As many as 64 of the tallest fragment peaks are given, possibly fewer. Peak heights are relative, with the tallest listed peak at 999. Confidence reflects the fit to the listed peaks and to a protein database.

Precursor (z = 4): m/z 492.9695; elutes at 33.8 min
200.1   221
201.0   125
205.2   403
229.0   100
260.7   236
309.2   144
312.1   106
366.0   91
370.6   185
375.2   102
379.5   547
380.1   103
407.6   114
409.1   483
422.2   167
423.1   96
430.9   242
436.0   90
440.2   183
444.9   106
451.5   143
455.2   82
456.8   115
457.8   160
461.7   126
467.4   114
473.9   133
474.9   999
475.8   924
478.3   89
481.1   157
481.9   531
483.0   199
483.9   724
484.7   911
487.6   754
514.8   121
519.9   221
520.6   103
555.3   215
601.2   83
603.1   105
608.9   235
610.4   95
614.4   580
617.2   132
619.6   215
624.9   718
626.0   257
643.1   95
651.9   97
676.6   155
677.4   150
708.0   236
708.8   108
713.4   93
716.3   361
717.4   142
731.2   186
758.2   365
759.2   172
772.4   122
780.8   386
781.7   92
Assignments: 312.1 (y(2) +HR), 409.1 (y(3) +P), 205.2 (y(3)(2+)), 519.9 (y(8)(2+)), 614.4 (y(15)(3+)), 617.2 (b(5)), 309.2 (b(5)(2+)), 731.2 (b(6) +N), 430.9 (b(7)(2+) +E), 651.9 (b(11)(2+)), 716.3 (b(12)(2+) +E), 780.8 (b(13)(2+) +E)
Hits:
- KC(cam)DVNNEAHSFEEPHR	almost certain
Mods: carbamidomethylation on C2 | Chemical formula: C81H121N27O29S | Theoretical neutral mass: 1967.8544 Da | Precursor mass error: -2.8 ppm | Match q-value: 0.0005 | From protein: Peptidase M12A domain-containing protein (PMACD_LOCUS12899, A0A821W6R3)

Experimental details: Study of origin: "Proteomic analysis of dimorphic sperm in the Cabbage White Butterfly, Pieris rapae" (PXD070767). Sample species: Pieris rapae rapae. Sample details: health: wild-caught adult male. The digestion used trypsin. Tandem mass spectra were obtained on Orbitrap Fusion Lumos by means of CID fragmentation. The fragment scans are low resolution (about ±0.5 m/z).